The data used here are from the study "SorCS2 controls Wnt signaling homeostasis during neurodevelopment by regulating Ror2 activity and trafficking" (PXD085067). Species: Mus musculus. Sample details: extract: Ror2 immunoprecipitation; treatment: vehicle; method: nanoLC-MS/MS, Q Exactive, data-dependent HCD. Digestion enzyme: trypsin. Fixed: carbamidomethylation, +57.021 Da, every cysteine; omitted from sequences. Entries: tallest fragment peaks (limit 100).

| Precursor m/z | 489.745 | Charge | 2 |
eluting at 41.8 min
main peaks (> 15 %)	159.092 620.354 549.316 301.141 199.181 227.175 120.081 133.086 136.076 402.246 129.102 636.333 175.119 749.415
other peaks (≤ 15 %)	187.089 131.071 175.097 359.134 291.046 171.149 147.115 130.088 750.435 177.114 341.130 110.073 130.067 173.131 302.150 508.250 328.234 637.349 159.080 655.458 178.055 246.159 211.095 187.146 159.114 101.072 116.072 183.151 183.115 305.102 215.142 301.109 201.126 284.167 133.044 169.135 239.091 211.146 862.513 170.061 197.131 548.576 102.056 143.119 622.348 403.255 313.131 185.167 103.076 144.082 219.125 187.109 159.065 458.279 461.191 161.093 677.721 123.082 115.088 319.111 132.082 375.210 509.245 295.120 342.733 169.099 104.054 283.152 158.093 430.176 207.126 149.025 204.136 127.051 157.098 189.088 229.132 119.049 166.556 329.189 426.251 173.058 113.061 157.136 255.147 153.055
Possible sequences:
1. DGWAFGVAR (0.99)
Bonds covered: 6 of 8
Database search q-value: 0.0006
Source protein: E3 ubiquitin-protein ligase TRIM7 (Trim7, Q923T7)
Species: Mus musculus
Stretches of unproven order: D1-G2, G6-V7
Marked peaks: y1 +R at 175.119; y2 +A at 246.159; y4 +GV at 402.246; y5 +F at 549.316; y6 +A at 620.354; b2 +DG at 173.058; b3 +W at 359.134; b4 +A at 430.176; y1-NH3 at 158.093; y2-NH3 at 229.132; b3-H2O at 341.130; imm. F at 120.081; imm. W at 159.092